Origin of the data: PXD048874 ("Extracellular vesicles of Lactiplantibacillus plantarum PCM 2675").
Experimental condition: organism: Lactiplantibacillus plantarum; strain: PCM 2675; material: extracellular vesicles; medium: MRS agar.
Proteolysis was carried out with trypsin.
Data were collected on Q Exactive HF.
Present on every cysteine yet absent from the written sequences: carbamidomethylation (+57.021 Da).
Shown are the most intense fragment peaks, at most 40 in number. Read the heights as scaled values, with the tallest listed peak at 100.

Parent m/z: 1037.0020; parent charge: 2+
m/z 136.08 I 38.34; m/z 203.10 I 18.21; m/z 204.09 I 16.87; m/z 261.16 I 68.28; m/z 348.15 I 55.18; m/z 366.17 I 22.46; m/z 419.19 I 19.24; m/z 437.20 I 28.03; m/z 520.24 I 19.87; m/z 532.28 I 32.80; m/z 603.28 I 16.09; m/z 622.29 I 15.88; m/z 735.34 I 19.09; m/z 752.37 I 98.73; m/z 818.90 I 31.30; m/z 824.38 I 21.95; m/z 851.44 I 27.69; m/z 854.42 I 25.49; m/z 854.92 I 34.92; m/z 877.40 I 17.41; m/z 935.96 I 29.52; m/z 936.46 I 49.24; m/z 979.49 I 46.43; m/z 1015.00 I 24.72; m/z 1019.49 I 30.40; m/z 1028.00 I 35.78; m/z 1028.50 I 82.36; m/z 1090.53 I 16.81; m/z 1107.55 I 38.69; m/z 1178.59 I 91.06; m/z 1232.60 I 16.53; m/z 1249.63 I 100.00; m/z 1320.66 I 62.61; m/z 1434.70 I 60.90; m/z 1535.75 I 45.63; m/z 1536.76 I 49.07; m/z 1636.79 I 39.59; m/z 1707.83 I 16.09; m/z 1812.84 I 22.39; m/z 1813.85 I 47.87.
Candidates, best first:
1. TTYATTNAAAQQVGYRDNK, confident
Formula: C87H137N27O32
Calculated mass: 2071.9923 Da
Explained intensity: 93%
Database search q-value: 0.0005
Precursor neutral mass: 2071.989 Da
Residues whose order the peaks leave open: G14-Y15, R16-D17, N18-K19
Peak identities: 1249.63 is y11, 752.37 is y6, 1178.59 is y10, 1028.50 is parent-NH3++, 261.16 is y2, 1320.66 is y12, 1434.70 is y13, 348.15 is b3-H2O, 936.46 is y17++ isotope, 1536.76 is y14 isotope, 1813.85 is b17 isotope, 979.49 is y8, 1535.75 is y14, 1636.79 is y15, 1107.55 is y9, 136.08 is immonium Y, 1028.00 is parent-H2O++, 854.92 is y16++ isotope, 532.28 is y4, 818.90 is y15++, 935.96 is y17++, 437.20 is b4, 851.44 is y7, 854.42 is y16++, 366.17 is b3, 1812.84 is b17, 824.38 is b8, 520.24 is b5-H2O, 419.19 is b4-H2O, 735.34 is b7-H2O, 203.10 is b2, 877.40 is b9-H2O, 1090.53 is y9-NH3, 1232.60 is y11-NH3, 1707.83 is y16